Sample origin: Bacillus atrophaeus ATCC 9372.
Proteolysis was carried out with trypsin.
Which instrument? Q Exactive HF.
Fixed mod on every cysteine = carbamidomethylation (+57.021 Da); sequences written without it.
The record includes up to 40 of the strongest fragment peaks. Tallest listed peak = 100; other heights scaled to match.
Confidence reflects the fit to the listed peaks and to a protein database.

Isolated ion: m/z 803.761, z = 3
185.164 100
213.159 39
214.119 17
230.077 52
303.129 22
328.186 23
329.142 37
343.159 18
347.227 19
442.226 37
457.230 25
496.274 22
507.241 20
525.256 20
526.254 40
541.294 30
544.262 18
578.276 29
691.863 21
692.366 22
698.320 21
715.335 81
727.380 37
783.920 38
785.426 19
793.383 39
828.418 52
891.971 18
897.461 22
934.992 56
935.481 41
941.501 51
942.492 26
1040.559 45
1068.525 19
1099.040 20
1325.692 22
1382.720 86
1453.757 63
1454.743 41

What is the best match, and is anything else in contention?
VIDNVSSQLAGGDIVLLHASDSAK
Probability: 0.99
Also possible: none in contention

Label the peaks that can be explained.
507.241	y5
578.276	y6
715.335	y7
828.418	y8
941.501	y9
1040.559	y10
1325.692	y13
1382.720	y14
691.863	y14++
1453.757	y15
727.380	y15++
783.920	y16++
934.992	y19++
1099.040	y22++
213.159	b2
328.186	b3
442.226	b4
541.294	b5
698.320	b7-NH3
185.164	a2
214.119	int NV
230.077	int DN
303.129	int SSQ
329.142	int DNV
343.159	int IDN
692.366	y14++ isotope

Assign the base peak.
The ion at m/z 185.164 is a2, corresponding to the first 2 residues (VI), charge 1+, minus CO.

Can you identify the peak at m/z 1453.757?
It is y15 at m/z 1453.757: the last 15 residues (AGGDIVLLHASDSAK), charge 1+.

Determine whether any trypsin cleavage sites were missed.
None were missed.

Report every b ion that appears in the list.
b2, b3, b4 and b5.